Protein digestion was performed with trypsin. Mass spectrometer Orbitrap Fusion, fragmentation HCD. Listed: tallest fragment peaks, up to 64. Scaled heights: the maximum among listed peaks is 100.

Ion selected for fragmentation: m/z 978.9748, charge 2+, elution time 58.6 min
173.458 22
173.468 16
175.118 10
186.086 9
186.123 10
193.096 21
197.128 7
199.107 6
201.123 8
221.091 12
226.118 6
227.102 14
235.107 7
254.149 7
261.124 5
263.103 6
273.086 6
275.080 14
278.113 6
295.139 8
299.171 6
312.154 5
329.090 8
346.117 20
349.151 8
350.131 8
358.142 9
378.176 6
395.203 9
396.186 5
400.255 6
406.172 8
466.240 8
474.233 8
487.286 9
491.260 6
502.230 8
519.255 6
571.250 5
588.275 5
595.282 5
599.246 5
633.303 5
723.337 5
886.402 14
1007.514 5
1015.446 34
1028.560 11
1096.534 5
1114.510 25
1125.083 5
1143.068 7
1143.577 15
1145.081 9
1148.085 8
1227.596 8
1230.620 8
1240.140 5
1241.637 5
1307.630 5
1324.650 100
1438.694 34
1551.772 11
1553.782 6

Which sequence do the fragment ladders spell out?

The precursor at m/z 978.9748 with charge 2+ has a neutral mass of 1955.935 Da.

y series (read from the C-terminus; start 19.018, water plus a proton):
y1 175.118: +156.100 = R
y3 395.203: +220.085 = perhaps G + Y (order unknown)
y4 466.240: +71.037 = A
y5 595.282: +129.042 = E
y6 723.337: +128.055 = Q
y7 886.402: +163.065 = Y
y8 1015.446: +129.044 = E
y9 1114.510: +99.064 = V
y10 1227.596: +113.086 = L/I
y11 1324.650: +97.054 = P
y12 1438.694: +114.044 = N
y13 1551.772: +113.078 = L/I
MH+ exceeds the last y ion by 405.17, corresponding to a gap of unknown composition

b fragments, read from the N-terminus, starting with one proton (1.007):
b2 221.091: +220.084 = perhaps G + Y (order unknown)
b3 278.113: +57.022 = G
b4 406.172: +128.059 = Q
b5 519.255: +113.083 = L/I
b6 633.303: +114.048 = N

Together the steps give [gap 220.084]GQLNPLVEYQEA[gap 220.085]R, with each open stretch written as its mass. L is written for L/I.

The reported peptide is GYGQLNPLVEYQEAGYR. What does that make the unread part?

The gap of 220.084 is GY, calculated 220.085.
The gap of 220.085 is GY, calculated 220.085.
Whole peptide: calculated 1955.938 Da, measured 1955.935.

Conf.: 0.99
Annotation: 175.118 -> y1 | 186.086 -> internal GQ | 193.096 -> a2 | 221.091 -> b2 | 278.113 -> b3 | 299.171 -> internal GQL | 349.151 -> internal YGQ | 378.176 -> y3-NH3 | 395.203 -> y3 | 406.172 -> b4 | 466.240 -> y4 | 491.260 -> a5 | 502.230 -> b5-NH3 | 519.255 -> b5 | 595.282 -> y5 | 633.303 -> b6 | 723.337 -> y6 | 886.402 -> y7 | 1015.446 -> y8 | 1114.510 -> y9 | 1227.596 -> y10 | 1307.630 -> y11-NH3 | 1324.650 -> y11 | 1438.694 -> y12 | 1551.772 -> y13